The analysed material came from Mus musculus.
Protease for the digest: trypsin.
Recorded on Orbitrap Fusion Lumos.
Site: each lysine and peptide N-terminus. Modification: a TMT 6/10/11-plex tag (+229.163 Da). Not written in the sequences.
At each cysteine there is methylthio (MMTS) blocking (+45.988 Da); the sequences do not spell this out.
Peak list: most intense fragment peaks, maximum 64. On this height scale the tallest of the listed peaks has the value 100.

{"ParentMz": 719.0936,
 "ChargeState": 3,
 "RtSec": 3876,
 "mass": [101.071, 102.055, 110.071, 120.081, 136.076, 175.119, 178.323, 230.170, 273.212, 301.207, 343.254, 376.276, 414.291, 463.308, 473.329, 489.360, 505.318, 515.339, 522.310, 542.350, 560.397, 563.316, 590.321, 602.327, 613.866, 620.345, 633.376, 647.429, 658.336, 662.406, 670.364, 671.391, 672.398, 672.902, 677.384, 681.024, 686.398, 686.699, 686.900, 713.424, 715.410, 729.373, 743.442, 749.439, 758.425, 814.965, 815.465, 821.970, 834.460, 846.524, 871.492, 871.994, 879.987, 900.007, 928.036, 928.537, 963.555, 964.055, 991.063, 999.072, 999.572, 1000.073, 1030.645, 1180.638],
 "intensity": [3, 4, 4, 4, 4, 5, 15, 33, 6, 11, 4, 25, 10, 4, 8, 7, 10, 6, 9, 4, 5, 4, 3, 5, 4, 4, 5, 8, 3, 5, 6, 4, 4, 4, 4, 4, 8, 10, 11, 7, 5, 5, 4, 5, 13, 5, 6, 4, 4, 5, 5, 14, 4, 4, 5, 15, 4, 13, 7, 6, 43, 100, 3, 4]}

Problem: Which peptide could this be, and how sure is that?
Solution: {"ALTFSYGRALQASALK": "confident"}

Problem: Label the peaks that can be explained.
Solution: 376.28 -> y1; 489.36 -> y2; 560.40 -> y3; 647.43 -> y4; 846.52 -> y6; 1030.65 -> y8; 871.49 -> y14^2; 928.04 -> y15^2; 301.21 -> b1; 414.29 -> b2; 515.34 -> b3; 662.41 -> b4; 749.44 -> b5; 563.32 -> b8^2; 590.32 -> b9-17^2; 273.21 -> a1; 713.42 -> parent-17^3; 101.07 -> Imm-Q; 120.08 -> Imm-F; 136.08 -> Imm-Y; 230.17 -> whole tag

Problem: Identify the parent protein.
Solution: Fructose-bisphosphate aldolase A (Aldoa, P05064), residues 297 to 312 (shared; other genes: 2).

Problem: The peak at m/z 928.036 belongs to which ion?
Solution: The peak at m/z 928.036 is the ion y15^2, which here means the last 15 residues (LTFSYGRALQASALK), charge 2+.

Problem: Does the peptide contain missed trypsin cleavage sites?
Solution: Yes; the enzyme missed 1, after R8.